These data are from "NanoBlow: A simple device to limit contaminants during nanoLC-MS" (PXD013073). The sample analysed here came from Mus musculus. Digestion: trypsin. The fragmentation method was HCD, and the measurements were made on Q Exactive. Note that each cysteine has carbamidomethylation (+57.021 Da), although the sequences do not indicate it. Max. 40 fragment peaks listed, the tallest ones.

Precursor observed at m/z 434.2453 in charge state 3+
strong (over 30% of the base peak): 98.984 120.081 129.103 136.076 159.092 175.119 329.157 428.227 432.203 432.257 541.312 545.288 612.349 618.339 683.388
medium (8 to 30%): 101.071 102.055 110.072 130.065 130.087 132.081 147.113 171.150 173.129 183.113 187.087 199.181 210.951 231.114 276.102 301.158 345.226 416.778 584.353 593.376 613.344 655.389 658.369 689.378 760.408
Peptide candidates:
1) RGDVLAAWSGIR 99%
Mass error: +7.1 ppm; Share of listed intensity explained: 45%; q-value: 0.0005; Protein: Glycerol-3-phosphate dehydrogenase, mitochondrial (Gpd2, Q64521); Location: 391-402; Residues the ladder does not order: R1-D3, G10-I11
Peaks accounted for:
ion	m/z
y1	175.119
y3	345.226
y4	432.257
y5	618.339
y6	689.378
y7	760.408
b3	329.157
b4	428.227
b5	541.312
b6	612.349
b7	683.388
a6	584.353
a7	655.389
immonium W	159.092